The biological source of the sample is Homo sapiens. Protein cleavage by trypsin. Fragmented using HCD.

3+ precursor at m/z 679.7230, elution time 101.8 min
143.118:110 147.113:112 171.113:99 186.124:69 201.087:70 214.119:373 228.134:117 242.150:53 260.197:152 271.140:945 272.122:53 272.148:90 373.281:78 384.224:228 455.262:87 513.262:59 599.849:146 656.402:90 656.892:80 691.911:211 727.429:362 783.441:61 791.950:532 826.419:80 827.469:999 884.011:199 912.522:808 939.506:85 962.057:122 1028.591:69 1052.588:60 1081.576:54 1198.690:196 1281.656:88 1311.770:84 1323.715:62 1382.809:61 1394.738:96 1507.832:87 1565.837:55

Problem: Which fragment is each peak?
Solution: 143.118 = int. GL-CO | 147.113 = y(1) | 171.113 = int. GL | 186.124 = a(2) | 201.087 = int. AE | 214.119 = b(2) | 242.150 = int. GLA | 260.197 = y(2) | 271.140 = b(3) | 272.122 = int. AEA | 373.281 = y(3) | 384.224 = b(4) | 455.262 = b(5) | 599.849 = y(11)++ | 691.911 = y(13)++ | 727.429 = y(14)++ | 783.441 = y(7)-H2O | 791.950 = y(15)++ | 827.469 = y(16)++ | 884.011 = y(17)++ | 912.522 = y(18)++ | 962.057 = y(19)++ | 1028.591 = y(9) | 1198.690 = y(11) | 1311.770 = y(12) | 1382.809 = y(13)

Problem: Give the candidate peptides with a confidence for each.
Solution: [Carbamyl]-AVGLAEAALGLARANNELLK
Reliability: confident

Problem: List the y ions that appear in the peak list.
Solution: y1, y2, y3, y9, y11, y12, y13, y14, y15, y16, y17, y18 and y19.